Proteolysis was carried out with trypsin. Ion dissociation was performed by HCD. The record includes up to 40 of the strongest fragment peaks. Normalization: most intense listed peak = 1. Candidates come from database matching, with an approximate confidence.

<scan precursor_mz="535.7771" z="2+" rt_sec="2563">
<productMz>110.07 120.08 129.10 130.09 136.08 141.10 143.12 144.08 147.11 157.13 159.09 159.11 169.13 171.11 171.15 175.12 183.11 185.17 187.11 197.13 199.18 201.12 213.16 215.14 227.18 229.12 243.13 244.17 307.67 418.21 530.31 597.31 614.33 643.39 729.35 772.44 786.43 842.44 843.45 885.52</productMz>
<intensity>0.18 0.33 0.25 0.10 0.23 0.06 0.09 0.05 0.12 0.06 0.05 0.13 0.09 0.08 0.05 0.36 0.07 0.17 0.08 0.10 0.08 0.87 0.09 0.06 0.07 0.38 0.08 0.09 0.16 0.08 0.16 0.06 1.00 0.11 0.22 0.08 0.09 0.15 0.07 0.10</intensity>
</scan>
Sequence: DLLDPVQDR
P(correct): 0.99
Chemical formula: C45H75N13O17 | Precursor mass error: -0.7 ppm | Share of listed intensity explained: 54% | Bonds covered: 5 of 8 | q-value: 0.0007 | Order taken from the database: D1-L2, P5-V6, Q7-D8
Labelled peaks:
- 614.33: y5
- 201.12: a2
- 229.12: b2
- 175.12: y1
- 729.35: y6
- 307.67: y5^2+
- 842.44: y7
- 197.13: int. PV
- 169.13: int. PV-CO
- 199.18: int. LL-CO
- 418.21: y3
- 227.18: int. LL
- 597.31: y5-NH3